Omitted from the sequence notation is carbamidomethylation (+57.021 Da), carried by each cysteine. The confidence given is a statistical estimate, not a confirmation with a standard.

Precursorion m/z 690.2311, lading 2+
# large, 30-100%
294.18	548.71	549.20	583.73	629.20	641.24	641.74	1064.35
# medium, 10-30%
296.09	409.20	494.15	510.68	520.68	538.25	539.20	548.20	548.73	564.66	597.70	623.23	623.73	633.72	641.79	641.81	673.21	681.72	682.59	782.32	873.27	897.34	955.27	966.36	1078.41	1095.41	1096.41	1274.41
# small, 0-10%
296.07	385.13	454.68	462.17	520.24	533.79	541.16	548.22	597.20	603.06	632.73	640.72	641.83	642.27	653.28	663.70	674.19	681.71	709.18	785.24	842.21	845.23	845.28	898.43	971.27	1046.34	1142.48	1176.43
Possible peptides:
- DAES(+79.97)DEDEDFK: 0.99
Mods: phosphorylation on S4; Formula: C52H75N12O30P; Calculated mass: 1378.4450 Da; Intensity explained: 52%; Bonds covered: 8 of 10; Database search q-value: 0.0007; Protein match: Septin-2 (SEPTIN2, Q15019); Observed mass: 1378.448 Da; Residues the ladder does not order: D1-A2, F10-K11
Identified fragments: 294.18 [y2] | 385.13 [b4-H3PO4] | 409.20 [y3] | 520.24 [y4-H2O] | 538.25 [y4] | 548.20 [y9-H3PO4^2] | 583.73 [y10-H3PO4^2] | 597.20 [y9^2] | 629.20 [b6-H3PO4] | 641.24 [prec-H3PO4^2] | 641.74 [prec-H3PO4^2 13C] | 653.28 [y5] | 681.71 [prec-NH3^2] | 709.18 [b6-H2O] | 782.32 [y6] | 842.21 [b7] | 873.27 [b8-H3PO4] | 897.34 [y7] | 966.36 [y8-H3PO4] | 1046.34 [y8-H2O] | 1064.35 [y8] | 1095.41 [y9-H3PO4]

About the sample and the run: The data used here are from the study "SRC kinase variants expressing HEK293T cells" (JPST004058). The material is from Homo sapiens. Sample details: strain: HEK293T; material: cell lysate; extract: TiO2 phosphopeptide enrichment. The peptides come from proteins digested with trypsin.